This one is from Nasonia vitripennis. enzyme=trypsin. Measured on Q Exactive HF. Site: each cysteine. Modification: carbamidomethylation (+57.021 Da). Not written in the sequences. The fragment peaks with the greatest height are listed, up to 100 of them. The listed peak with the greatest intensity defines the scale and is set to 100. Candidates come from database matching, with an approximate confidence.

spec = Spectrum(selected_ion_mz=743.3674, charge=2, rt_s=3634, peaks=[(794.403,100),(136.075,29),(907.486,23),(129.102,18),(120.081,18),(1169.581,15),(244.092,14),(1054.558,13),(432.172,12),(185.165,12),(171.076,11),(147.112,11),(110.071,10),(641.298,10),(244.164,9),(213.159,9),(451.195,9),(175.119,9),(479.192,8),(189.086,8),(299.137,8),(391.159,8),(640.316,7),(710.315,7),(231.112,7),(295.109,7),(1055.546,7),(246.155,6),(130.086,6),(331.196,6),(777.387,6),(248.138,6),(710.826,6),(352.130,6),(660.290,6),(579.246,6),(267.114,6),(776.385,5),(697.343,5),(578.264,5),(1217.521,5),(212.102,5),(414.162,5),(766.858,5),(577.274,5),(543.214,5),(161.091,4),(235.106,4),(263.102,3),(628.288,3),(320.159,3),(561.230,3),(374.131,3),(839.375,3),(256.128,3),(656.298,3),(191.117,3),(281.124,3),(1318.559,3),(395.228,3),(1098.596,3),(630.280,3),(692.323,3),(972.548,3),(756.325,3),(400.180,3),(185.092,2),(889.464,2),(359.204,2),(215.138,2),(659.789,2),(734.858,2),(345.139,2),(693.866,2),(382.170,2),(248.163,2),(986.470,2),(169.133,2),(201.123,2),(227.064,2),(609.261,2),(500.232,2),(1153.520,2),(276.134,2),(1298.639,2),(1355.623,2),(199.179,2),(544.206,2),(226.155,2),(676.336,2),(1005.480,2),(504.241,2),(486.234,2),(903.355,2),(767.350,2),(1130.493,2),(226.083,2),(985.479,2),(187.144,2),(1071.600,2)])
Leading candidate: STQDFLPSNTFTK (confident, 99%)
Share of listed intensity explained: 50% | Bond coverage: 8 of 12 | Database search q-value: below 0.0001 | Neutral mass: 1484.720 Da | Order taken from the database: S1-T2, P7-T10
Labelled peaks:
F immonium	120.081
y1-18	129.102
y1-17	130.086
y1	147.112
a2	161.091
b2-18	171.076
internal PS	185.092
b2	189.086
internal DF-28	235.106
internal QD	244.092
y2	248.163
internal DF	263.102
b3-18	299.137
internal TQD	345.139
internal QDF	391.159
y3	395.228
internal PSNT	400.180
b4-18	414.162
b4	432.172
b5-18	561.230
b5	579.246
y11-18(2+)	640.316
b6	692.323
y7-18	776.385
y7	794.403
y8	907.486
y9	1054.558
y10	1169.581
Probable second peptide in the scan: QFGYVVLTTSGGIM[Oxidation]DHEEAR, 3+, precursor 742.69. Ions: y1 175.119, y2 246.155, b2 276.134, y4 504.241, y5 641.298, y6 756.325, y7 903.355, y10 1130.493, y11 1217.521, y12 1318.559